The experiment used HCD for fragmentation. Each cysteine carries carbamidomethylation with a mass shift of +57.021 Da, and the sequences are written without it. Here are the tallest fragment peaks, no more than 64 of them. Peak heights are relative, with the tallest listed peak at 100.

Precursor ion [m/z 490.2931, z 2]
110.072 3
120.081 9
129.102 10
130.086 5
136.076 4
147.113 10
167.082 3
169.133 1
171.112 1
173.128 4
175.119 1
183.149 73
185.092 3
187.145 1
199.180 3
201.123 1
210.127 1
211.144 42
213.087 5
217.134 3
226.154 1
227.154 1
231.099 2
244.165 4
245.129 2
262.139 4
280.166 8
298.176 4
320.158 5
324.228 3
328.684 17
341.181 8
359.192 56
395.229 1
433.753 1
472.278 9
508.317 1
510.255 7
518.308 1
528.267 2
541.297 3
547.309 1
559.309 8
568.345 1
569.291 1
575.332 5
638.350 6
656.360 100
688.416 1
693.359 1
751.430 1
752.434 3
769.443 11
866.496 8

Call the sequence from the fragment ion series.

The uncharged mass of the precursor at m/z 490.2931 (2+) is 978.572 Da.

y series | from C-terminus | start H2O + H+ (19.018):
y1 147.113: +128.095 = K
y2 262.139: +115.026 = D
y3 359.192: +97.053 = P
y4 472.278: +113.086 = L/I
y5 559.309: +87.031 = S
y6 656.360: +97.051 = P
y7 769.443: +113.083 = L/I
y8 866.496: +97.053 = P
Between the last y ion and the whole peptide (MH+): 113.08 = L/I

In the b series, reading runs from the N-terminus and begins at a proton (1.007):
b2 211.144: +210.137 = a gap consistent with L/I + P
b3 324.228: +113.084 = L/I
b5 508.317: +184.089 = a gap consistent with P + S

Result: IPIPSLPDK, 978.575 Da (calculated). The steps do not tell L from I, so the letters chosen there are not shown by the ladders.

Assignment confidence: high
Labelled peaks:
  129.102 y1-H2O+
  130.086 y1-NH3+
  147.113 y1+
  167.082 internal-PS-H2O
  173.128 internal-SL-CO
  183.149 a2+
  185.092 internal-PS
  201.123 internal-SL
  211.144 b2+
  213.087 internal-PD
  262.139 y2+
  280.166 internal-IPS-H2O
  298.176 internal-IPS
  324.228 b3+
  328.684 y6++
  341.181 y3-H2O+
  359.192 y3+
  395.229 internal-PIPS
  433.753 y8++
  472.278 y4+
  508.317 b5+
  510.255 internal-PSLPD
  541.297 y5-H2O+
  559.309 y5+
  638.350 y6-H2O+
  656.360 y6+
  751.430 y7-H2O+
  769.443 y7+
  866.496 y8+